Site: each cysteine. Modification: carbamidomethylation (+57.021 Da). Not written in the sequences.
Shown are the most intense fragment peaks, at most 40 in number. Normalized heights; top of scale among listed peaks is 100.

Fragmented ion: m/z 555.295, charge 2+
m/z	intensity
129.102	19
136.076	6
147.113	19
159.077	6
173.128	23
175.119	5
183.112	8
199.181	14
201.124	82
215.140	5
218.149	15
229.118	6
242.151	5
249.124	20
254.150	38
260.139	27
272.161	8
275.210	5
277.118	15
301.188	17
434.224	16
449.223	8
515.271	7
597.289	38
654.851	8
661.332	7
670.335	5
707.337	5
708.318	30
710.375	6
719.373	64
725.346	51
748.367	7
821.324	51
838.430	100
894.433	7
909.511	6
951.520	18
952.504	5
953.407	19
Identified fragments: 129.102 [y1-H2O], 136.076 [immonium Y], 147.113 [y1], 159.077 [b2], 201.124 [y2-NH3], 218.149 [y2], 242.151 [internal LQ], 254.150 [b3-H2O], 272.161 [b3], 434.224 [y4], 597.289 [y5], 707.337 [y6-H2O], 708.318 [y6-NH3], 725.346 [y6], 838.430 [y7], 951.520 [y8]
Putative peptide: ASILQYSEAK
How sure: 99%
Next best: n/a
Elemental formula: C49H80N12O17 | Matched intensity: 57% | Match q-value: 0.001 | Protein match: Uncharacterized protein LOC113501329 (LOC113501329, A0A7E5WBZ6) | Residues: 1562-1571

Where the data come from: The study covers Spodoptera frugiperda and Trichoplusia ni. Sample conditions: strain: High Five; material: cells; extract: tryptic peptides, high pH reversed-phase prefractionated; method: MaxQuant Andromeda peak list, HCD FTMS. The protein sample was treated with trypsin for digestion. Fragments with a clear isotope pattern were recalculated as singly charged ions.